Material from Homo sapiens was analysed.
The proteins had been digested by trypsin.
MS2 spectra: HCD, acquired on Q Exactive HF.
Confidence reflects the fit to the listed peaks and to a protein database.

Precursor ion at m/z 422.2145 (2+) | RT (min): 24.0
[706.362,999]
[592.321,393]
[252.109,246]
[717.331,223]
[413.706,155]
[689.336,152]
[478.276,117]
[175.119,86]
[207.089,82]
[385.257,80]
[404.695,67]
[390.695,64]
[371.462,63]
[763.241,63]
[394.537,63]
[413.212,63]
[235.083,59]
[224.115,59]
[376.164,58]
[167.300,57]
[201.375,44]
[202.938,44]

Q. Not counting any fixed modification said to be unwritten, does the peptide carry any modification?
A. None to report.

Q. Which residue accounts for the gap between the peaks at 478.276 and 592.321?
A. The peaks are 114.045 apart, matching asparagine (N) with residue mass 114.043.

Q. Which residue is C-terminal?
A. The residue is arginine (R).

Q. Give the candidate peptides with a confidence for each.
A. HNNFVGR, confident, 98%

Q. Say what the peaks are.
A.
706.362	y6
592.321	y5
252.109	b2
413.706	precursor-NH3^2
689.336	y6-NH3
478.276	y4
175.119	y1
413.212	precursor-H2O^2
235.083	b2-NH3
224.115	a2
376.164	int NNF

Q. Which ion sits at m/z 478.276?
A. Assignment for m/z 478.276: y4, i.e. the last 4 residues (FVGR), charge 1+.

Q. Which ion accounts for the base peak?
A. m/z 706.362 is y6: the last 6 residues (NNFVGR), charge 1+.